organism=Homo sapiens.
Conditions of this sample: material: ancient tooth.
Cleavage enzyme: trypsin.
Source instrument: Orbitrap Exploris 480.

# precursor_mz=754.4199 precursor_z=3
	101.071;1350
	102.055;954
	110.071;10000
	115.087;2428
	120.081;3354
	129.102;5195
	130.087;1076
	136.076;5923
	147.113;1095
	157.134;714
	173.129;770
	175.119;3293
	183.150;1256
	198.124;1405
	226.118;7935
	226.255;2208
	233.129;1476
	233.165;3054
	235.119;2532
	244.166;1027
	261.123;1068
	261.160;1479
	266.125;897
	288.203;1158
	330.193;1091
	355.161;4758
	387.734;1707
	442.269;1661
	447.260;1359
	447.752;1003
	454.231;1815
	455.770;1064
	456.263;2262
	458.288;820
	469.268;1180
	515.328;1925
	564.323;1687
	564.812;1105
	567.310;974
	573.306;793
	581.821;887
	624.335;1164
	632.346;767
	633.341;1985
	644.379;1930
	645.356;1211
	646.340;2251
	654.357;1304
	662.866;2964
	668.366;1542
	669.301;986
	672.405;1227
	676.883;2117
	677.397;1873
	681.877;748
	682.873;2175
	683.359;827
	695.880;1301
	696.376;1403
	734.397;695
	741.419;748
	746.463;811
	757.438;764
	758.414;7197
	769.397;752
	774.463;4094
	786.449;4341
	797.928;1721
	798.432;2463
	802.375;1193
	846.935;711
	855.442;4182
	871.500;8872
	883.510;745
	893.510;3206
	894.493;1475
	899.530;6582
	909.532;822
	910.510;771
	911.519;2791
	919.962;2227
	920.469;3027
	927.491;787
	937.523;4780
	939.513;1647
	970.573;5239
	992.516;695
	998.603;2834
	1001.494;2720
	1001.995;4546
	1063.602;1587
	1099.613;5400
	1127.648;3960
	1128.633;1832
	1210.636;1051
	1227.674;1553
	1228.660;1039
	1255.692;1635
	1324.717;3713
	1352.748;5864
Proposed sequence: unidentified
Measured neutral mass: 2260.238 Da